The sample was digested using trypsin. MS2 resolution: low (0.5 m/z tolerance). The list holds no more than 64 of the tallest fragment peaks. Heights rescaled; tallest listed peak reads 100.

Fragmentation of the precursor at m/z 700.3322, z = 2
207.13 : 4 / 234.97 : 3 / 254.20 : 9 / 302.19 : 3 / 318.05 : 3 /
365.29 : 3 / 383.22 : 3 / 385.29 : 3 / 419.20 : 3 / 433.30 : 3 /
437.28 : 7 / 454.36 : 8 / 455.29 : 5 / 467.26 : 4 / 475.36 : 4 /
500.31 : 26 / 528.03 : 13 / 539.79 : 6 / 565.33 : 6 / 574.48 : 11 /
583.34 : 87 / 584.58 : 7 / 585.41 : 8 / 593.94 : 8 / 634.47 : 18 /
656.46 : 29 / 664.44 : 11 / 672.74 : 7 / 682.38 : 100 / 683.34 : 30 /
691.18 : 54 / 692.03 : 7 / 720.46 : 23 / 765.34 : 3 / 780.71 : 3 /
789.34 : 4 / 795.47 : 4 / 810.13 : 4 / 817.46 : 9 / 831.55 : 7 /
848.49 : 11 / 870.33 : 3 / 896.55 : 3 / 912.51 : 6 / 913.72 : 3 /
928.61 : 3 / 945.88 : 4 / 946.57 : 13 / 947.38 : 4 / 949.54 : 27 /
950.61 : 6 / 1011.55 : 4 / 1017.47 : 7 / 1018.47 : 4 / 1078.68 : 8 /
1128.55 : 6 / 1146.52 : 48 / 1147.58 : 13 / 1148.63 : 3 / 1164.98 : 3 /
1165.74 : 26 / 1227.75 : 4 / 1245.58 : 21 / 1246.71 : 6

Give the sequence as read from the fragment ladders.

Converting the precursor at m/z 700.3322 (2+) to neutral mass gives 1398.650 Da.

For the y series, read from the C-terminus and start from water plus a proton (19.018):
y? 254.20: +235.18 = a gap, left open
y? 383.22: +129.02 = E
y? 454.36: +71.14 = A
y? 583.34: +128.98 = E
y? 720.46: +137.12 = H
y? 848.49: +128.03 = K/Q
y? 949.54: +101.05 = T
y? 1078.68: +129.14 = E
y? 1165.74: +87.06 = S
The last y ion falls 233.92 short of MH+, which corresponds to perhaps A + Y, or F + S, or H + P, or M(+15.99) + S (order unknown)

b series, N-terminal residue first, counted from a proton (1.007):
b? 817.46: +816.45 = a gap, left open
b? 946.57: +129.11 = E
b? 1017.47: +70.90 = A
b? 1146.52: +129.05 = E
b? 1245.58: +99.06 = V
Between the last b ion and the whole peptide (MH+ - H2O): 136.07 = a gap, left open

Putting the steps together: [gap 233.92]SET(K/Q)HEAEV[gap 136.07]. This is not a full sequence.

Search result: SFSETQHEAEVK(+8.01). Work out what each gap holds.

233.92 Da is SF, whose residues add up to 234.100.
136.07 Da is K(+8.01), whose residues add up to 136.109.
Peptide mass: 1398.651 Da (calculated).

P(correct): 0.99
Labelled peaks: 583.34 -> y5 | 691.18 -> prec-H2O++ | 1146.52 -> b10 | 949.54 -> y8 | 500.31 -> b9-H2O++ | 1165.74 -> y10 | 720.46 -> y6 | 1245.58 -> b11 | 946.57 -> b8 | 574.48 -> y10-H2O++ | 848.49 -> y7 | 254.20 -> y2 | 817.46 -> b7 | 454.36 -> y4 | 1078.68 -> y9 | 831.55 -> y7-NH3 | 1017.47 -> b9 | 437.28 -> y4-NH3 | 950.61 -> y8 iso1 | 539.79 -> y9++ | 1246.71 -> b11 iso1 | 1128.55 -> b10-H2O | 565.33 -> y5-H2O | 475.36 -> y8++ | 207.13 -> a2 | 1018.47 -> b9 iso1 | 947.38 -> b8 iso1 | 383.22 -> y3 | 433.30 -> b4-H2O | 365.29 -> y3-H2O